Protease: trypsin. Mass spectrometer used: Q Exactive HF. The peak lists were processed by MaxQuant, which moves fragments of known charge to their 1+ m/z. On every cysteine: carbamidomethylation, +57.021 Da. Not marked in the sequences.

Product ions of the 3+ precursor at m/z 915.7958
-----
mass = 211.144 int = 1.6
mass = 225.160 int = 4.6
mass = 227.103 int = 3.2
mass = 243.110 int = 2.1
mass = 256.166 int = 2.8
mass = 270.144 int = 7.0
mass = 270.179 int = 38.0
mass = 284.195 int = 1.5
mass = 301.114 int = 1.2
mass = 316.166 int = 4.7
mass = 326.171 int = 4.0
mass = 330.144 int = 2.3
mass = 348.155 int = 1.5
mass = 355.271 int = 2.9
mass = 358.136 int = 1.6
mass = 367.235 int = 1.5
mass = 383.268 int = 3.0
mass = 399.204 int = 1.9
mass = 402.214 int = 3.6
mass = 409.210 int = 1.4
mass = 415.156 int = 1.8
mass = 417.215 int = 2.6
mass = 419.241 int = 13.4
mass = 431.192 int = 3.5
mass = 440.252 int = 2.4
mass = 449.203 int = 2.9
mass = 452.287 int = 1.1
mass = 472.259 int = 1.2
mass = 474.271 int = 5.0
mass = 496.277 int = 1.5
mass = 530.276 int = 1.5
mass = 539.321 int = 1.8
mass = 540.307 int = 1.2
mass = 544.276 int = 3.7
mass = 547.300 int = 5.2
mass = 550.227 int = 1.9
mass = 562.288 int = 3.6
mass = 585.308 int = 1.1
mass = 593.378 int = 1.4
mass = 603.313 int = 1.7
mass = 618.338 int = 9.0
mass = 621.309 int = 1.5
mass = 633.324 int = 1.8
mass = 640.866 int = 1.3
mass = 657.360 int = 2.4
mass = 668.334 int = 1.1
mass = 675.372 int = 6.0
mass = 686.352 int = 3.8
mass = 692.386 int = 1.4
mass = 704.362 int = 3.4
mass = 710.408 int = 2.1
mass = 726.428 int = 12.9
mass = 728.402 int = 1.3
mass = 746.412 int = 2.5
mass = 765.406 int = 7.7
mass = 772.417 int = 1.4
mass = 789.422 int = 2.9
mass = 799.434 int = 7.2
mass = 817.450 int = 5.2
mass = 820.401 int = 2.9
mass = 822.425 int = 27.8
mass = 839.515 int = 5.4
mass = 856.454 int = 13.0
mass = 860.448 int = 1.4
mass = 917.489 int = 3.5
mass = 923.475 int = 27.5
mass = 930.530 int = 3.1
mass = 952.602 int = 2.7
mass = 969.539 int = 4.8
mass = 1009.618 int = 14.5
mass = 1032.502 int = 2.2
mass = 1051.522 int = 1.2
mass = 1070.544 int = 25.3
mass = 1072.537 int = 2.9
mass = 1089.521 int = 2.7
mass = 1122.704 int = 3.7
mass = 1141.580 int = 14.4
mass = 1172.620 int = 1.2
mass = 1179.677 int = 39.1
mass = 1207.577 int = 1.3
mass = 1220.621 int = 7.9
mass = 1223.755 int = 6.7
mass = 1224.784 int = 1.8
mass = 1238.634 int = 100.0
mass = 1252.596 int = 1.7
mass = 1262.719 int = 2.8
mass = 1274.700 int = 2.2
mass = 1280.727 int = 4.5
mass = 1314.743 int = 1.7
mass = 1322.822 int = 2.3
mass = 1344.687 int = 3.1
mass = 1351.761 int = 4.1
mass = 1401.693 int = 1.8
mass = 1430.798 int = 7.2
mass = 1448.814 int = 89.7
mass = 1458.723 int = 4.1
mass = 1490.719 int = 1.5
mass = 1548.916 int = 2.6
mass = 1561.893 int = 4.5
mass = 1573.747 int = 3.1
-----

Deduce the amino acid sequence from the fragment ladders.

In neutral form, the 3+ precursor at m/z 915.7958 has a mass of 2744.366 Da.

y-ion ladder, read starting at the C-terminus, from H2O plus a proton (19.018):
y ion 419.241: +400.223 = residues not identified by this step
y ion 547.300: +128.059 = Q
y ion 618.338: +71.038 = A
y ion 765.406: +147.068 = F
y ion 822.425: +57.019 = G
y ion 923.475: +101.050 = T
y ion 1070.544: +147.069 = F
y ion 1141.580: +71.036 = A
y ion 1238.634: +97.054 = P
y ion 1401.693: +163.059 = Y
y ion 1458.723: +57.030 = G
y ion 1573.747: +115.024 = D
From the end of the y ladder to the whole peptide (MH+): 1171.63 = residues not identified by this step

Here is the b series, read from the N-terminus and starting from a proton (1.007):
b ion 256.166: +255.159 = a gap consistent with R + V
b ion 440.252: +184.086 = a gap consistent with P + S
b ion 603.313: +163.061 = Y
b ion 704.362: +101.049 = T
b ion 817.450: +113.088 = L/I
b ion 930.530: +113.080 = L/I
b ion 1344.687: +414.157 = residues not identified by this step

Given the precursor mass, the b ion at 930.530 and the y ion at 1573.747 break bonds that are 242.10 apart: a gap consistent with N + Q

Partial sequence: [255.159][184.086]YTLL[242.10]DGYPAFTGFAQ[400.223]. L is written for L/I.

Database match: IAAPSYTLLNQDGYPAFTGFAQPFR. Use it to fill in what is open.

Gap 255.159 -> IAA (255.158)
Gap 184.086 -> PS (184.085)
Gap 242.10 -> NQ (242.102)
Gap 400.223 -> PFR (400.222)
Calculated mass 2744.360 Da; observed 2744.366 Da.

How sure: very strong, 99%
Peak assignments: int NQ (243.110); b3 (256.166); int QDG (301.114); int PAF (316.166); int PSY-18 (330.144); int PSY (348.155); int NQD (358.136); y3-17 (402.214); int NQDG (415.156); int PAFT (417.215); y3 (419.241); b5 (440.252); int PSYT (449.203); y4-17 (530.276); y4 (547.300); y10-18^2 (562.288); b6-18 (585.308); b6 (603.313); y5 (618.338); int PAFTGF (621.309); int PSYTLL (675.372); b7-18 (686.352); b7 (704.362); y6 (765.406); b8-18 (799.434); b8 (817.450); y7 (822.425); y8 (923.475); b9 (930.530); y9 (1070.544); y10 (1141.580); y11-18 (1220.621); y11 (1238.634); b13 (1344.687); y12 (1401.693); y13 (1458.723); b14-17 (1490.719); y14 (1573.747)